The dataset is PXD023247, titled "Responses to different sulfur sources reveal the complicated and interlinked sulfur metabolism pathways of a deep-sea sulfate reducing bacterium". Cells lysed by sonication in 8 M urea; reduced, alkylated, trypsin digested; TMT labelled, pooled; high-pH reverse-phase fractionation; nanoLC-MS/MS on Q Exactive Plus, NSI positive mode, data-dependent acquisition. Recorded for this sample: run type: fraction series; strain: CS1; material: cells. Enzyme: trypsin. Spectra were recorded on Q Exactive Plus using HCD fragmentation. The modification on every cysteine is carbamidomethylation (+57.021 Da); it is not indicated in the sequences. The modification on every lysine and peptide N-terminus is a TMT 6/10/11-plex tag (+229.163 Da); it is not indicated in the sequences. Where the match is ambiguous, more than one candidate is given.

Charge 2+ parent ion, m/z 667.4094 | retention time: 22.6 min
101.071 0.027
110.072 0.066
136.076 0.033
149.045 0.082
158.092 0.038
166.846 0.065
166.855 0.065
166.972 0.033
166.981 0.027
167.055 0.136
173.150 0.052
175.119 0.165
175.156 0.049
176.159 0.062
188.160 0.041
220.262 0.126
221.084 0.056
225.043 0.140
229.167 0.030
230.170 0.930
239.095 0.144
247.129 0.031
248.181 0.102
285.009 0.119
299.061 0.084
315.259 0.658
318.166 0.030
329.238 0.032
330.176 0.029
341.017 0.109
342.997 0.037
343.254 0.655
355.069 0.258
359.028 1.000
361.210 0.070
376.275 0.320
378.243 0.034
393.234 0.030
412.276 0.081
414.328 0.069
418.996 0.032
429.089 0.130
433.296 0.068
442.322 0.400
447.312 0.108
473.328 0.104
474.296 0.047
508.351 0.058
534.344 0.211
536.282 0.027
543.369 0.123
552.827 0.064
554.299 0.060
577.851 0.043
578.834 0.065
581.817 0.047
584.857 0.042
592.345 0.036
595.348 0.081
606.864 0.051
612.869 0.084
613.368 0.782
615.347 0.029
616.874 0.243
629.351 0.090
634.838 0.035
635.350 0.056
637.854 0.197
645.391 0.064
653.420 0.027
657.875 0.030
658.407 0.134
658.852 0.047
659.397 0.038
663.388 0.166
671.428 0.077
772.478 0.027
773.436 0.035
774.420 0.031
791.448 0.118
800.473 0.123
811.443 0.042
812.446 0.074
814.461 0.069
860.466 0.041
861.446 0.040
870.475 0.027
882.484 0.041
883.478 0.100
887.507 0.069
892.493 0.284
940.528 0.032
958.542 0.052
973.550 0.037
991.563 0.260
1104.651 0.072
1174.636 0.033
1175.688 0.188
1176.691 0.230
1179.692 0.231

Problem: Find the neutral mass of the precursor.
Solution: Applying (m/z − 1.00728) × 2 yields 1332.804 Da.

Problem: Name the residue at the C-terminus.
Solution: It is lysine (K).

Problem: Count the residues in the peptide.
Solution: The peptide is 8 residues long.

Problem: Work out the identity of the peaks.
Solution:
101.07	Q immonium
230.17	whole tag
315.26	a1
343.25	b1
376.28	y1
414.33	a2
442.32	b2
447.31	y2
534.34	y3
543.37	b3
653.42	b4-H2O
658.41	precursor-H2O++
663.39	y4
671.43	b4
772.48	a5
773.44	y5-H2O
774.42	y5-NH3
791.45	y5
800.47	b5
870.48	b6-NH3
887.51	b6
892.49	y6
940.53	b7-H2O
958.54	b7
973.55	y7-H2O
991.56	y7

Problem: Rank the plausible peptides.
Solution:
1. LVTQESAK (very strong)

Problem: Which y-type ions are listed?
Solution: y1, y2, y3, y4, y5, y6 and y7.

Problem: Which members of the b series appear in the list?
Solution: b1, b2, b3, b4, b5, b6 and b7.

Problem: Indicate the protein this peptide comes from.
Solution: ATP-dependent zinc metalloprotease FtsH (ftsH, A0ABX6NET4), residues 142 to 149.

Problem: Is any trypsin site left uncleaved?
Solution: No missed sites.